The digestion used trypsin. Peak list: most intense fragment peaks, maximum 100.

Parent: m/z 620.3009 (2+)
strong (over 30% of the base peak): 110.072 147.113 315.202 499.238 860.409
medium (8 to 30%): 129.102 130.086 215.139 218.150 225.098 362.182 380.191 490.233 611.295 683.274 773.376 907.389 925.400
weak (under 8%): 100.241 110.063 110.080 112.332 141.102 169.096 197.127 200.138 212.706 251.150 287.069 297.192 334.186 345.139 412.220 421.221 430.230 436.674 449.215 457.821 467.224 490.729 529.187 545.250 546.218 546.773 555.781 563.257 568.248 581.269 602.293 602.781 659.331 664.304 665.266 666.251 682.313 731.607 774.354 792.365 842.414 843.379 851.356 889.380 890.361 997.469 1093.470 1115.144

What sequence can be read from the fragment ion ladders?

With m/z 620.3009 and charge 2+, the precursor has a neutral mass of 1238.587 Da.

From a start of water plus a proton (19.018), the y ions read from the C-terminal end:
y1 147.113: +128.095 = K
y2 218.150: +71.037 = A
y3 315.202: +97.052 = P
y4 430.230: +115.028 = D
y6 659.331: +229.101 = a gap, perhaps Q + T
y7 773.376: +114.045 = N
y8 860.409: +87.033 = S
y9 997.469: +137.060 = H
From the last y ion up to MH+: 242.13 = a gap, perhaps E + L/I, or K + N

Starting from a proton (1.007), the b series reads from the N-terminus:
b ion 380.191: +379.184 = unidentified residues
b ion 467.224: +87.033 = S
b ion 581.269: +114.045 = N
b ion 682.313: +101.044 = T
b ion 925.400: +243.087 = a gap, perhaps D + Q, or E + N, or G + W
Remainder from the last b ion to MH+ minus water: 296.18 = unidentified residues

From b 682.313, y 430.230 and the neutral mass: 128.06 = Q

From these steps alone: <242.13>HSNTQDPAK.

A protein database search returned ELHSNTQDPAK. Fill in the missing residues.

242.13 = EL (calculated 242.127)
Total: 1238.589 Da calculated, 1238.587 Da from the precursor.

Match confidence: 0.99
What each peak is: y_1 +K at 147.113 | y_2 +A at 218.150 | y_3 +P at 315.202 | y_4 +D at 430.230 | y_6 +TQ at 659.331 | y_7 +N at 773.376 | y_8 +S at 860.409 | y_9 +H at 997.469 | y_9²⁺ at 499.238 | y_10²⁺ +L at 555.781 | b_3 +ELH at 380.191 | b_4 +S at 467.224 | b_5 +N at 581.269 | b_6 +T at 682.313 | b_8 +QD at 925.400 | y_1-H2O at 129.102 | y_1-NH3 at 130.086 | y_2-H2O at 200.138 | y_3-H2O at 297.192 | y_4-H2O at 412.220 | y_8-NH3 at 843.379 | y_9-H2O²⁺ at 490.233 | y_9-NH3²⁺ at 490.729 | y_10-H2O²⁺ at 546.773 | b_3-H2O at 362.182 | b_4-H2O at 449.215 | b_5-H2O at 563.257 | b_6-H2O at 664.304 | b_7-H2O at 792.365 | b_8-H2O at 907.389 | a_2 at 215.139 | precursor-H2O²⁺ at 611.295 | int PA-CO at 141.102 | int PA at 169.096 | int HS at 225.098 | int LH at 251.150 | int TQD at 345.139 | imm H at 110.072